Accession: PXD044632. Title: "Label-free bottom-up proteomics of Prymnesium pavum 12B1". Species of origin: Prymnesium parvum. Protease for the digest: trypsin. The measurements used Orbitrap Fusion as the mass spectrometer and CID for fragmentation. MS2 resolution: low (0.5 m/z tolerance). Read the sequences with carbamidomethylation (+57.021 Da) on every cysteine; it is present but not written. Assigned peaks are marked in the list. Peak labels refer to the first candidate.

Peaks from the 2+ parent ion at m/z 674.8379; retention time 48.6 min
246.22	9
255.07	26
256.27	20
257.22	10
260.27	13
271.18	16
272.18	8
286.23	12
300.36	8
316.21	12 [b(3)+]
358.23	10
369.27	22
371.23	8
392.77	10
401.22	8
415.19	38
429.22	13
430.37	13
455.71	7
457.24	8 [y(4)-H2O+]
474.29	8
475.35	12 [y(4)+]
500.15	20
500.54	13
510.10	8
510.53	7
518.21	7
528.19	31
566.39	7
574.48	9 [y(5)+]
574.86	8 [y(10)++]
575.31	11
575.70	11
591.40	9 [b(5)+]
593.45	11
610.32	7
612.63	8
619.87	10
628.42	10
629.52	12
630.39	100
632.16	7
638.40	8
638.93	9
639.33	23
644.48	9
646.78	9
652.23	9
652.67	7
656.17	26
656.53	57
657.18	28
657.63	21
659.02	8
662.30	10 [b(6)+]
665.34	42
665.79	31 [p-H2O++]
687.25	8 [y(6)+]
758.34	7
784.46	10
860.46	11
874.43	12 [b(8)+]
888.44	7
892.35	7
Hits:
* LSDM[Oxidation]QALVEAQK (confidence 0.90)
Formula: C56H97N15O21S
Error: -6.8 ppm
Matched intensity: 12%
Cleavages seen: 6 of 11
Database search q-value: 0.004
Source protein: Cell division cycle 5-like protein (AB1Y20_020707, A0AB34K070)
Residues: 748-759
Protein's organism: Prymnesium parvum
Observed mass: 1347.661 Da
Residues the ladder does not order: L1-S2, M4-Q5, E9-K12